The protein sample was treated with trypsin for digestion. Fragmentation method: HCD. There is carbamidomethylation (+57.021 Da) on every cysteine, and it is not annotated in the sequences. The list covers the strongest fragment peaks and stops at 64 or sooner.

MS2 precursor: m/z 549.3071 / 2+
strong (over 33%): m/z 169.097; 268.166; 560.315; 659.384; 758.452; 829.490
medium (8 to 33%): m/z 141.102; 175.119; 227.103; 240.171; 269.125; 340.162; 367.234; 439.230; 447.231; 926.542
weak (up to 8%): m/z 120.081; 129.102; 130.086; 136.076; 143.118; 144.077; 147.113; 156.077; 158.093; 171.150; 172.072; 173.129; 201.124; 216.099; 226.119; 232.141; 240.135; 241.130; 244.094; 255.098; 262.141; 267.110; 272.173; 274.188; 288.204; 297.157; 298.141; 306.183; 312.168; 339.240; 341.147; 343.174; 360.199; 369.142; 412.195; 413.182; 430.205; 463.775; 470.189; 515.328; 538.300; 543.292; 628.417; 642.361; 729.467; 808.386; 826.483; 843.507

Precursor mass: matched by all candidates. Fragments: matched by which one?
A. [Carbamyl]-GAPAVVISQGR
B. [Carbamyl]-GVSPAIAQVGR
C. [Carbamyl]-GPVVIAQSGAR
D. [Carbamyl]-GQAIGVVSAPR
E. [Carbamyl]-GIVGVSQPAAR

A = [Carbamyl]-GAPAVVISQGR. In terms of matched b and y ions, the counts are 15 for A, 2 for B, 2 for C, 2 for D and 1 for E.

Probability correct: 0.99
Annotation: 175.119: y1+; 232.141: y2+; 360.199: y3+; 447.231: y4+; 560.315: y5+; 659.384: y6+; 758.452: y7+; 829.490: y8+; 926.542: y9+; 463.775: y9++; 172.072: b2+; 269.125: b3+; 340.162: b4+; 439.230: b5+; 538.300: b6+; 158.093: y1-NH3+; 343.174: y3-NH3+; 430.205: y4-NH3+; 543.292: y5-NH3+; 642.361: y6-NH3+; 144.077: a2+; 241.130: a3+; 312.168: a4+; 141.102: int. AP-CO; 169.097: int. AP; 173.129: int. IS-CO; 201.124: int. IS; 216.099: int. SQ; 240.135: int. APA; 268.166: int. PAV; 367.234: int. PAVV